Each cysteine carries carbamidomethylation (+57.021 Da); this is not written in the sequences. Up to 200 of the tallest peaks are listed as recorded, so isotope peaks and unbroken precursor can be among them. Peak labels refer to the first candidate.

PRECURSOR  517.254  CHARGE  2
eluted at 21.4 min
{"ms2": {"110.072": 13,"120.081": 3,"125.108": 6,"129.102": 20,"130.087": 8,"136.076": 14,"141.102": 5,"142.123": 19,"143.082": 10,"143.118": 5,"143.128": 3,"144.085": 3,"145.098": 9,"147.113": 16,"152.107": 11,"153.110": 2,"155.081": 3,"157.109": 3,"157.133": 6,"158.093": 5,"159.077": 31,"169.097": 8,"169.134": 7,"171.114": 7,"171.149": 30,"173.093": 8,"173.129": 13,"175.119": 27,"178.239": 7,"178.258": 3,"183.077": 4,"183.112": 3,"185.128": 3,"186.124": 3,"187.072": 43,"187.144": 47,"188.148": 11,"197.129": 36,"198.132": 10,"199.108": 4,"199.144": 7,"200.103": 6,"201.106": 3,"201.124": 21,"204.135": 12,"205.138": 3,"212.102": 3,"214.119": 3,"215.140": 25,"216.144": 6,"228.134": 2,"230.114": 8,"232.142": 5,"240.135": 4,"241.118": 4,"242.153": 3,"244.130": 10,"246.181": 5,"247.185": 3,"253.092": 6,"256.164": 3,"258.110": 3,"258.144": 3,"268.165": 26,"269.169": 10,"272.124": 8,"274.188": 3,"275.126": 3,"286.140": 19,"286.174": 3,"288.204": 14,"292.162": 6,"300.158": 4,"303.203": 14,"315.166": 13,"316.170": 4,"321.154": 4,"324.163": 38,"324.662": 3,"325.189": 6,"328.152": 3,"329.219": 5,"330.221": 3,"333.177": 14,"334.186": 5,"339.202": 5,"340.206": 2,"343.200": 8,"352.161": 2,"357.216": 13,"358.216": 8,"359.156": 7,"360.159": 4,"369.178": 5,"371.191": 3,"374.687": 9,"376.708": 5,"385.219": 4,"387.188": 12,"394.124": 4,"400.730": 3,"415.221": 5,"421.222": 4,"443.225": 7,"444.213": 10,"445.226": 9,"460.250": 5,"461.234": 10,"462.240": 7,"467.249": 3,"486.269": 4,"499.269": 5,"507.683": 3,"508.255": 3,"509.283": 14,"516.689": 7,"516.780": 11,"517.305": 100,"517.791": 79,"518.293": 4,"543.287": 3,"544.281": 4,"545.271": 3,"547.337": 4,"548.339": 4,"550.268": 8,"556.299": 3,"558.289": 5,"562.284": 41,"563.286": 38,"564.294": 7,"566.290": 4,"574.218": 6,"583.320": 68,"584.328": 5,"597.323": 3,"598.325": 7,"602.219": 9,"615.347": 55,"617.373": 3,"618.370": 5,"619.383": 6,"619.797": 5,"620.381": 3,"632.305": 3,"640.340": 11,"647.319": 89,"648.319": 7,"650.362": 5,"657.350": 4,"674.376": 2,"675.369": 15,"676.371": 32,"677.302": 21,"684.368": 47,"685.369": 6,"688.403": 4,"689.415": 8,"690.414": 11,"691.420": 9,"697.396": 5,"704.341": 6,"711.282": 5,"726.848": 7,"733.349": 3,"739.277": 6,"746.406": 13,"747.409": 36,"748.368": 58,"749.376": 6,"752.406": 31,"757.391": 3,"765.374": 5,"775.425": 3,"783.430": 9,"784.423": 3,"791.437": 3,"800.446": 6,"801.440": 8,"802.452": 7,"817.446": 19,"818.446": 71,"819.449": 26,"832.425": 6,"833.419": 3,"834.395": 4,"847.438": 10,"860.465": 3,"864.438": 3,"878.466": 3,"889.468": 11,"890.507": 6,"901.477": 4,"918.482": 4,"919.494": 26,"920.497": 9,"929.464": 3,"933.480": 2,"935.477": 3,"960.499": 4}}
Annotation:
y1 175.119
y2 274.188
y3 421.222
y4 550.268
y5 647.319
y5^2 324.163
y6 748.368
y6^2 374.687
y7 847.438
b2 187.072
b3 286.140
b4 387.188
y1-18 157.109
y1-17 158.093
y4-64 486.269
y5-64 583.320
y5-64^2 292.162
y6-64 684.368
y7-18^2 415.221
b4-18 369.178
a2 159.077
a3 258.144
internal TPE 328.152
y5^2 M+1 324.662
y5-64 M+1 584.328
y5 M+1 648.319
y6-64 M+1 685.369
y6 M+1 749.376
Plausible peptides:
#1 DAVTPEM[Oxidation]VR - 0.99
Formula: C42H72N12O16S
Theoretical neutral mass: 1032.4910 Da
Explained intensity: 24%
Residues whose order the peaks leave open: D1-A2
Probably mixed in: RLDNVVYR, 2+, precursor 517.79. Ions: b3 385.219, y5 650.362, b6 697.396, b7 860.465

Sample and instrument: Source organism: Moorella thermoacetica ATCC 39073. Experimental condition: strain: ATCC 39073. The peptides come from proteins digested with trypsin. Instrument and fragmentation method: Orbitrap Fusion Lumos, HCD.